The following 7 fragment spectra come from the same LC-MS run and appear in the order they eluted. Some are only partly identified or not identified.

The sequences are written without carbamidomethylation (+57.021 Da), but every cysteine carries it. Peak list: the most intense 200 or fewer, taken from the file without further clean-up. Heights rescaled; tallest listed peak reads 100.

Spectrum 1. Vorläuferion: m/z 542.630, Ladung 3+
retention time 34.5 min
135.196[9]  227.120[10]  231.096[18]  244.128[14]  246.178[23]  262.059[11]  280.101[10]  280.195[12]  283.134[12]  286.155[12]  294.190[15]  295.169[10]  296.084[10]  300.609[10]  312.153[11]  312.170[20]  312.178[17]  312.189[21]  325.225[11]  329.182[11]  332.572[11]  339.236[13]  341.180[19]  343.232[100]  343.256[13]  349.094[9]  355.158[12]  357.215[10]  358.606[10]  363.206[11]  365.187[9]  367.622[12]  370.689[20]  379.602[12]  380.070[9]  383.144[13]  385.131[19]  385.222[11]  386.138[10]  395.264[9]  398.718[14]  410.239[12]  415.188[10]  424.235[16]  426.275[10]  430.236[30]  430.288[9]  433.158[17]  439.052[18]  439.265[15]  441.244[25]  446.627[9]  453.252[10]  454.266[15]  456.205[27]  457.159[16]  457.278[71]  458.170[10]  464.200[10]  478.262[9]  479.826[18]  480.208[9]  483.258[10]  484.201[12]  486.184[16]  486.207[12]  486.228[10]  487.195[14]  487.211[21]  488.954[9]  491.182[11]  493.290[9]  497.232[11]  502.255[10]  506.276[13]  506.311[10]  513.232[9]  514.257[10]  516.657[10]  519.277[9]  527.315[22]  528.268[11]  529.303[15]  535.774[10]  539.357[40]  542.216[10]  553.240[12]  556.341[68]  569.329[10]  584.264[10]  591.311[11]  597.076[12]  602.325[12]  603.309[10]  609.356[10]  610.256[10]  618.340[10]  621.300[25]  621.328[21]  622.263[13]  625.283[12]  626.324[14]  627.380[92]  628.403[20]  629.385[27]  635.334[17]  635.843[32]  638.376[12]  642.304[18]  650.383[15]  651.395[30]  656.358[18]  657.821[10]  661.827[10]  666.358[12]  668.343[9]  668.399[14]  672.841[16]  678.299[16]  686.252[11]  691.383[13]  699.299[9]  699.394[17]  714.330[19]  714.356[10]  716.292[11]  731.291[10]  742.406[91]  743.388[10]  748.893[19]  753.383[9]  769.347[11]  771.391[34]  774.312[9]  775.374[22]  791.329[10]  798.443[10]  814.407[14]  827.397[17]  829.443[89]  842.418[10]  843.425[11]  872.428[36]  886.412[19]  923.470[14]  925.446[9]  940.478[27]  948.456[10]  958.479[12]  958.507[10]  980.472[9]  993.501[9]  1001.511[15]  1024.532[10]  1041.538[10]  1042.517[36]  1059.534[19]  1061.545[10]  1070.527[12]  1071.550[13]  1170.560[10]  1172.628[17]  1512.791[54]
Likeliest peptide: LDKPITESDAVNPVK
How sure: secure
Next best: none in contention
Backbone bonds with an ion: 13 of 14 | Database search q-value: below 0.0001 | Measured neutral mass: 1624.868 Da
Interpreted peaks: y2 (246.178), internal PIT (312.189), y3-H2O (325.225), internal KPI (339.236), internal DKP (341.180), y3 (343.232), b3 (357.215), internal VNPV (410.239), internal TESD (433.158), y4-H2O (439.265), b4 (454.266), y4 (457.278), internal PITES (528.268), b10++ (535.774), y5 (556.341), y12-H2O++ (626.324), y6 (627.380), y12++ (635.334), b6-H2O (650.383), b6 (668.399), y13++ (699.394), y7 (742.406), y8 (829.443), y9-H2O (940.478), y9 (958.479), y10-H2O (1041.538), y10-NH3 (1042.517), y10 (1059.534), b10 (1070.527), y11 (1172.628), y14 (1512.791)

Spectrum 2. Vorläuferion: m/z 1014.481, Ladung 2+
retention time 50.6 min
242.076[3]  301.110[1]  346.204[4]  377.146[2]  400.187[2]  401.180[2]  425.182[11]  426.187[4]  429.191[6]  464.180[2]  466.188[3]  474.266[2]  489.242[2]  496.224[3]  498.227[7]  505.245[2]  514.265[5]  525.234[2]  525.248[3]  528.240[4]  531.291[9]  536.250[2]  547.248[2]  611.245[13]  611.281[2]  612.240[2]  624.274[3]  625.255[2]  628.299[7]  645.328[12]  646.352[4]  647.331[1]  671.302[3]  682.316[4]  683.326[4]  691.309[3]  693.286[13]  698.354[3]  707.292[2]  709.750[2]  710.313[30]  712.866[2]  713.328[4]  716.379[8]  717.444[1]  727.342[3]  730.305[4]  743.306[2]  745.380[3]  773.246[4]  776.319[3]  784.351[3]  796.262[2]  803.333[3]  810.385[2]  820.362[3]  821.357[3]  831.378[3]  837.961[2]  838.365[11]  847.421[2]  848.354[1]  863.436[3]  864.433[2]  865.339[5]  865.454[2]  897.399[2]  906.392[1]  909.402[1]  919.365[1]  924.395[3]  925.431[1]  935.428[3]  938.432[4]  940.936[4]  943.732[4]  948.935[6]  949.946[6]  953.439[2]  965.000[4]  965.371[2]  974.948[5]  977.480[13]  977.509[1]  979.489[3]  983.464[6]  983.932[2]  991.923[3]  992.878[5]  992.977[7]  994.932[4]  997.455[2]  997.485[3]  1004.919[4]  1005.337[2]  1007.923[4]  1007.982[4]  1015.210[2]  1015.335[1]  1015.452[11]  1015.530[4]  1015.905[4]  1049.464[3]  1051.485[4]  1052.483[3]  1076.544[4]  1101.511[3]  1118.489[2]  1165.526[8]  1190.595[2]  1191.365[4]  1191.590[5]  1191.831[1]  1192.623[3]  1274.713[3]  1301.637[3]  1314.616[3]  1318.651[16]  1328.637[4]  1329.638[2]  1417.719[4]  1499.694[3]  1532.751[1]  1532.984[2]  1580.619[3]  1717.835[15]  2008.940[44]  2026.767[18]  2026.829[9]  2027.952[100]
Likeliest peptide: FYNADVQNVNFANGQQAK
How sure: secure
Next best: none in contention
Backbone bonds with an ion: 15 of 17 | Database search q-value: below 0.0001 | Measured neutral mass: 2026.947 Da
Interpreted peaks: y3 (346.204), b3 (425.182), b3 13C (426.187), internal YNAD (464.180), y4 (474.266), y9++ (489.242), b4 (496.224), y5-NH3 (514.265), y5 (531.291), b5 (611.245), y6-NH3 (628.299), y6 (645.328), a6 (682.316), a6 13C (683.326), b6-NH3 (693.286), b6 (710.313), y7 (716.379), b7-H2O (820.362), b7-NH3 (821.357), b7 (838.365), y8 (863.436), y8 13C (864.433), y17++ (940.936), y9 (977.480), b9 (1051.485), b9 13C (1052.483), y10 (1076.544), b10 (1165.526), y11 (1190.595), y12-NH3 (1301.637), y12 (1318.651), y13 (1417.719), y14 (1532.751), y16 (1717.835), prec (2027.952)

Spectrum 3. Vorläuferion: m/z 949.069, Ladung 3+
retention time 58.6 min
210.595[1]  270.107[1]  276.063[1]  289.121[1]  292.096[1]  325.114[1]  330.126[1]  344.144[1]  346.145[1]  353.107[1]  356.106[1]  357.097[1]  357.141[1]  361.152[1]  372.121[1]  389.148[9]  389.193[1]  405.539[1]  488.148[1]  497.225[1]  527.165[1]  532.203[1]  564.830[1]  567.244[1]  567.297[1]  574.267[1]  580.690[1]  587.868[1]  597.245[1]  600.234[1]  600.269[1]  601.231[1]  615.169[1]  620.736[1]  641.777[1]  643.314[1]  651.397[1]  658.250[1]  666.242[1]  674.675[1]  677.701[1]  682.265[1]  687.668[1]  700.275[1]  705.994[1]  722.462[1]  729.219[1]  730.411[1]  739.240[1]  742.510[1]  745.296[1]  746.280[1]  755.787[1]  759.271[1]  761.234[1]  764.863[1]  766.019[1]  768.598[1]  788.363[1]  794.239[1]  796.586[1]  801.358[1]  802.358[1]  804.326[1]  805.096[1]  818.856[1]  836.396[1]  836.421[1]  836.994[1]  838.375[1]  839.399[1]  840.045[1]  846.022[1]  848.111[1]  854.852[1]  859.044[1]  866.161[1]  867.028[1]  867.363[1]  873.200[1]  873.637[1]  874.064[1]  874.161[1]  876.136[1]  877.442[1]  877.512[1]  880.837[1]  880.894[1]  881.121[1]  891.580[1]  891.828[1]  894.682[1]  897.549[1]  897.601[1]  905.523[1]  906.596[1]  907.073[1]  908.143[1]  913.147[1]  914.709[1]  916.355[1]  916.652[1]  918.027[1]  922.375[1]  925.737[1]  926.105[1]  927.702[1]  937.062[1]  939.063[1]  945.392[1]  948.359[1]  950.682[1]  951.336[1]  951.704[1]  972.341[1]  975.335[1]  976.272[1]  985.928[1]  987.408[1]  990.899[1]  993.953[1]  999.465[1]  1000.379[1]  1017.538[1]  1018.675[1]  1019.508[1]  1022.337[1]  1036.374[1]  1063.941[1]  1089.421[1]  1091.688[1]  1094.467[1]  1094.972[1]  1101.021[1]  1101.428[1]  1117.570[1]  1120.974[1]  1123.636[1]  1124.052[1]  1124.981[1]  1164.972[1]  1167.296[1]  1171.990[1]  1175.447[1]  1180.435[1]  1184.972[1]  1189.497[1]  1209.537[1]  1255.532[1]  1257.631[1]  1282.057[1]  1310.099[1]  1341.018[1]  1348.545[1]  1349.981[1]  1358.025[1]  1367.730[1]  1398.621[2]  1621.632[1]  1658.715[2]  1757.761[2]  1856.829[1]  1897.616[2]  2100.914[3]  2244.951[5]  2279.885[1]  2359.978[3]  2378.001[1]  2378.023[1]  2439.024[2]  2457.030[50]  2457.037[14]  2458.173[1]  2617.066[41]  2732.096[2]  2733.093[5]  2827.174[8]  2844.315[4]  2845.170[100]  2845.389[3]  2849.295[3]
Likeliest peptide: IDCPDGSDEVTCVDACSKPGDFLCK
How sure: probable
Next best: none in contention
Backbone bonds with an ion: 11 of 24 | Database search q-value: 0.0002 | Protein: Low-density lipoprotein receptor-related protein 2 isoform X1 (si:dkey-88l16.3, A0A9R0A8Y0) | Measured neutral mass: 2844.185 Da
Interpreted peaks: internal PDG (270.107), internal DEV (344.144), internal PDGS (357.141), a3 (361.152), b3 (389.148), y4 (567.297), b5 (601.231), b6 (658.250), y7 (836.396), y19++ (1094.467), y19++ 13C (1094.972), y21-NH3++ (1171.990), b24-H2O++ (1341.018), y24-NH3++ (1358.025), y15 (1757.761), y16 (1856.829), y18 (2100.914), y20 (2244.951), y21 (2359.978), y22-H2O (2439.024), y22 (2457.037), y23 (2617.066), y24 (2732.096), y24 13C (2733.093), prec (2845.170)

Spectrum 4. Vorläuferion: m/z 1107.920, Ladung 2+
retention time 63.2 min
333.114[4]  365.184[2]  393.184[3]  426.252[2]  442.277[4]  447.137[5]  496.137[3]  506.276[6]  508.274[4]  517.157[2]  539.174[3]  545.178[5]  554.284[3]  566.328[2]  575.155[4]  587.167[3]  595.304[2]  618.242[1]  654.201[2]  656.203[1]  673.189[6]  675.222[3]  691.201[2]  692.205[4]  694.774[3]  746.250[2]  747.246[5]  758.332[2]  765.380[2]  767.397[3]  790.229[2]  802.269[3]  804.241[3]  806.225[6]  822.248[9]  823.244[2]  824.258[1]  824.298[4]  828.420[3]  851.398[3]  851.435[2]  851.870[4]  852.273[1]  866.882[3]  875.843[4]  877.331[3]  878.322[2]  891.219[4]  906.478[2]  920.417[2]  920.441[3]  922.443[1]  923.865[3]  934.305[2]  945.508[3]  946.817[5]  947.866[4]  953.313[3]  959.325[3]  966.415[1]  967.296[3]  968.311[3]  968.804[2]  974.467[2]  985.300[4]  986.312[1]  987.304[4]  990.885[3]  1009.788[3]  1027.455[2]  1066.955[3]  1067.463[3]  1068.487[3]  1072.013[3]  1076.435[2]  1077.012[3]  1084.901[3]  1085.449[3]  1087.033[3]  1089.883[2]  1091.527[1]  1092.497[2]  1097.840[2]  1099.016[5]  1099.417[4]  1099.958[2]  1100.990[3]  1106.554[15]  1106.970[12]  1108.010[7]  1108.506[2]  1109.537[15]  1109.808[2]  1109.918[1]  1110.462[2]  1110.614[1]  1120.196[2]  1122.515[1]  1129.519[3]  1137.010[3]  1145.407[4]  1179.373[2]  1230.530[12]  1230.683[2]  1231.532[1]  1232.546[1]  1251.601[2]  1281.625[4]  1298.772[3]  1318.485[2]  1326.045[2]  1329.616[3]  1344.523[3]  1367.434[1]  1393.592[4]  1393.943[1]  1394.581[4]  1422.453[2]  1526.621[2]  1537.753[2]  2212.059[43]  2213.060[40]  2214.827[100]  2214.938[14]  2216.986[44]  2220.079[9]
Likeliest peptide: SEDDDEMYYTDSEEIMSR
How sure: probable
Next best: none in contention
Backbone bonds with an ion: 8 of 17 | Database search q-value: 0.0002 | Protein: Complement C3-like (LOC109052108, A0A9Q9YH83) | Measured neutral mass: 2213.825 Da
Interpreted peaks: y3 (393.184), b4 (447.137), y4 (506.276), b6-H2O (673.189), b6 (691.201), b7-H2O (804.241), b7 (822.248), y7 (851.398), y14-H2O++ (875.843), y8 (966.415), b8-H2O (967.296), b8 (985.300), y16-H2O++ (990.885), prec-NH3++ (1099.417), y10 (1230.530), y10 13C (1231.532), y10 13C2 (1232.546), y11 (1393.592), prec (2214.827)

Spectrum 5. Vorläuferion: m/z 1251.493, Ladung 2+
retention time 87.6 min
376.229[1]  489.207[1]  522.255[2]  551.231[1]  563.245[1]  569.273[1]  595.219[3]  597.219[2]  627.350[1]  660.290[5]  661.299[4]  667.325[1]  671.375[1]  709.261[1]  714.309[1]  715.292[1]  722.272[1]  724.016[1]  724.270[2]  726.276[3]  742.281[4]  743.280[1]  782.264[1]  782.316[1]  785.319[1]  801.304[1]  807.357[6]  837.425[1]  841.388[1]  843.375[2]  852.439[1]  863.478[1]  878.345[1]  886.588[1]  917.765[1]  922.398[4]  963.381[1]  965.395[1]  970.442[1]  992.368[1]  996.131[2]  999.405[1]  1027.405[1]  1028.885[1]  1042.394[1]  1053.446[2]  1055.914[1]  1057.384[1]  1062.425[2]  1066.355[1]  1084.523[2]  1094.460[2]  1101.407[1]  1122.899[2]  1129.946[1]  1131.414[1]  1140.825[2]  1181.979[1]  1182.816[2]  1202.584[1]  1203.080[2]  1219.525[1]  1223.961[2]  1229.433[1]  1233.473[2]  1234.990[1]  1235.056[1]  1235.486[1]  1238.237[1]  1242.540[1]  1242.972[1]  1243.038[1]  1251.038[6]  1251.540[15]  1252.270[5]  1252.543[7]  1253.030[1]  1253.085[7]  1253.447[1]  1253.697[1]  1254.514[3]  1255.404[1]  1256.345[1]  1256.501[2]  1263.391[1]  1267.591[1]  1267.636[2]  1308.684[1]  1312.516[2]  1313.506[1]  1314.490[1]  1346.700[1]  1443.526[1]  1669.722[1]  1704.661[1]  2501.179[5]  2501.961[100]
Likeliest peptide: NMFDSFGPYMGSDMDFPSEDGR
How sure: probable
Next best: none in contention
Backbone bonds with an ion: 9 of 21 | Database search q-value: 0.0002 | Measured neutral mass: 2500.971 Da
Interpreted peaks: y5 (563.245), b5 (595.219), y6 (660.290), y6 13C (661.299), y13++ (722.272), b6-H2O (724.270), b6 (742.281), b6 13C (743.280), y7 (807.357), b8-H2O (878.345), y8 (922.398), b9-NH3 (1042.394), y9 (1053.446), prec-NH3++ (1242.972), y12 (1312.516), y13 (1443.526), prec (2501.961)

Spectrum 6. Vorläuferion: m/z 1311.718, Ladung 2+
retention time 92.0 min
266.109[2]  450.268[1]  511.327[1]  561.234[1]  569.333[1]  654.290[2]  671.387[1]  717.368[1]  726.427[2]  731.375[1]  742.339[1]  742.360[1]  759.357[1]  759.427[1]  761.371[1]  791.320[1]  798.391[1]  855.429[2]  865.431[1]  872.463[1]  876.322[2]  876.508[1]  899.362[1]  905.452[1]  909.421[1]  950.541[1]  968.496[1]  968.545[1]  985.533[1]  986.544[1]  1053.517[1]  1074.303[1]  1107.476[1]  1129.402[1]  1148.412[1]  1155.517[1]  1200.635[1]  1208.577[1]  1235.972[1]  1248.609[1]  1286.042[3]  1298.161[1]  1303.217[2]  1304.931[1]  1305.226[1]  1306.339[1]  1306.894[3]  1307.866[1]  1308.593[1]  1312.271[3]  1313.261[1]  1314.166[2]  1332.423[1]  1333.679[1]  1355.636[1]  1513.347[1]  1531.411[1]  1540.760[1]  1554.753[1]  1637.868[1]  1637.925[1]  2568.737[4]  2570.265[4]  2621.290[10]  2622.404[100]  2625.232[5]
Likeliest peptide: QGPYDVVLLPGGLLGAQNLSESPAVK
How sure: uncertain
Next best: none in contention
Measured neutral mass: 2621.421 Da
Interpreted peaks: b3-NH3 (266.109), b5 (561.234), y7 (717.368), a7 (731.375), b7-NH3 (742.339), b7 (759.357), b8-NH3 (855.429), b8 (872.463), b9-NH3 (968.496), b9 (985.533), b9 13C (986.544), y12 (1200.635), prec-NH3++ (1303.217), y17 (1637.868), prec (2622.404)

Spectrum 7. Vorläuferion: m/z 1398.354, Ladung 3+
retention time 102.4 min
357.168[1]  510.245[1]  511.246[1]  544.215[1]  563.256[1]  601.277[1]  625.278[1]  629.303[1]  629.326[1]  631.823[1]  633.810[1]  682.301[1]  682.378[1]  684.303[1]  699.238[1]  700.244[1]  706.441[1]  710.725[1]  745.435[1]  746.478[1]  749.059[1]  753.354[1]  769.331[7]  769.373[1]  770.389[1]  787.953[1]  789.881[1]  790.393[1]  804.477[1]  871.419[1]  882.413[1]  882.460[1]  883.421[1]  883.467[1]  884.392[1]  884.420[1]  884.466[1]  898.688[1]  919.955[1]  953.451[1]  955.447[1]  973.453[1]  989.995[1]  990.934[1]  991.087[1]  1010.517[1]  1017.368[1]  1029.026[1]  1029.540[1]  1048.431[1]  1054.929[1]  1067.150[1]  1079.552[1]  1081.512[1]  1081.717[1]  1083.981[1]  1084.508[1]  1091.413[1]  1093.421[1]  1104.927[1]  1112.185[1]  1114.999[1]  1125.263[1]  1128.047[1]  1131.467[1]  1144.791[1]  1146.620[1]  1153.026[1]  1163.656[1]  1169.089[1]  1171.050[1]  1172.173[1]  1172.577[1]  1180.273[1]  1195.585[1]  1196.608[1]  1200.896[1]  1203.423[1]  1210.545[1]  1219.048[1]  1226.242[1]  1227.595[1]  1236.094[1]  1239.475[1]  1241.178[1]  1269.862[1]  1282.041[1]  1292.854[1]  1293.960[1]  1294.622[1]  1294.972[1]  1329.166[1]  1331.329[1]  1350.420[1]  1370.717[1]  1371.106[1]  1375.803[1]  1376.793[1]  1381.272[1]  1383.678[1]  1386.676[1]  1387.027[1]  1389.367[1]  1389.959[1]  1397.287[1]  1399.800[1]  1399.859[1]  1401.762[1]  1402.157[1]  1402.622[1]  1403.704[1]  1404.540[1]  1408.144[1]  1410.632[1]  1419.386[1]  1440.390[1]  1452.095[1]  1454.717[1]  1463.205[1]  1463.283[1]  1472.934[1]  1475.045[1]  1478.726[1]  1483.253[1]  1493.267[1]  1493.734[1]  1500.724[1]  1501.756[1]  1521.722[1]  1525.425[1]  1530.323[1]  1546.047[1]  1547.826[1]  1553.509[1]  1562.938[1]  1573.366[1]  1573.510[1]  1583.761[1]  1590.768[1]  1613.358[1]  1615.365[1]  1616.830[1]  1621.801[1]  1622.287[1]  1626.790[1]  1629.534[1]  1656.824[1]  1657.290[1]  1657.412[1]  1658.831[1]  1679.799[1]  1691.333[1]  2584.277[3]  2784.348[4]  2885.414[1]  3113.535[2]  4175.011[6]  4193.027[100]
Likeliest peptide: SDIPVDRVPDTPANTYISITGEEIAQTVEQAISGDFMGR
How sure: uncertain
Next best: none in contention
Measured neutral mass: 4192.040 Da
Interpreted peaks: y4 (510.245), y5 (625.278), y6 (682.301), y7 (769.331), b15++ (789.881), b16++ (871.419), y8 (882.413), b8 (882.460), y8 13C (883.421), b8 13C (883.467), y8 13C2 (884.420), b8 13C2 (884.466), y9 (953.451), y10 (1081.512), b11 (1195.585), y11 (1210.545), b23-NH3++ (1227.595), b23++ (1236.094), b26-NH3++ (1383.678), b28-H2O++ (1483.253), y14-NH3 (1521.722), b24 (2584.277), prec (4193.027)

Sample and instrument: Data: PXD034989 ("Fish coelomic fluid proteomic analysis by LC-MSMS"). Protease for the digest: trypsin. The measurements were made on timsTOF Pro.